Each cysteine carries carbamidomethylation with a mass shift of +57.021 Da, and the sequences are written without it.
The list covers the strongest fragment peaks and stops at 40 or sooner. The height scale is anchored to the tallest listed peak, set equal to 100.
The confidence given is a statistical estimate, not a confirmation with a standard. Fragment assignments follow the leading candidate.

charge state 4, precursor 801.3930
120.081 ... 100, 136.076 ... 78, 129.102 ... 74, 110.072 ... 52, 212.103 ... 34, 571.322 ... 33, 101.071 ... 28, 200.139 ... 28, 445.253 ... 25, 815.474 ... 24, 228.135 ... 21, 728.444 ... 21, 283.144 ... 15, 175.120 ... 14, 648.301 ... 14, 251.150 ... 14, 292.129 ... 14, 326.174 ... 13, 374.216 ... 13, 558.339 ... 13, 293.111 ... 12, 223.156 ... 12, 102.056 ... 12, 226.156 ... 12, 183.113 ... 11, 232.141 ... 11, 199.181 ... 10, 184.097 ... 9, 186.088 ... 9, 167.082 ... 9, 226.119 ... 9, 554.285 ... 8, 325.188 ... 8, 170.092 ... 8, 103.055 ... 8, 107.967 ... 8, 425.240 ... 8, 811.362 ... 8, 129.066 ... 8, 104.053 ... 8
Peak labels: 101.07 is imm. Q | 120.08 is imm. F | 136.08 is imm. Y | 175.12 is y1 | 292.13 is b2 | 374.22 is y3 | 445.25 is y4 | 558.34 is y5 | 648.30 is b4 | 728.44 is y7 | 811.36 is b5 | 815.47 is y8
Rank 1: YQQK[Succinyl]YCTFNDDIQGTAAVALSGLLAAQR
Confidence: fairly confident
Elemental formula: C139H216N38O47S
Theoretical neutral mass: 3201.5401 Da
Matched intensity: 43%
Cleavages seen: 9 of 27
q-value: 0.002
Taxon: Mus musculus
Neutral mass: 3201.543 Da
Order not fixed by the main ion series: Y1-Q2, Q3-K4, C6-L20, G22-L23, A26-Q27

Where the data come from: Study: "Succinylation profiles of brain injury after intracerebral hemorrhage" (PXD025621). The origin of the sample is Mus musculus. Experimental condition: strain: C57BL/6; material: brain tissue; treatment: sham (saline injection); time: 3 days after surgery; extract: succinyllysine-enriched peptides. The protease here was trypsin. Acquired on Q Exactive HF with HCD.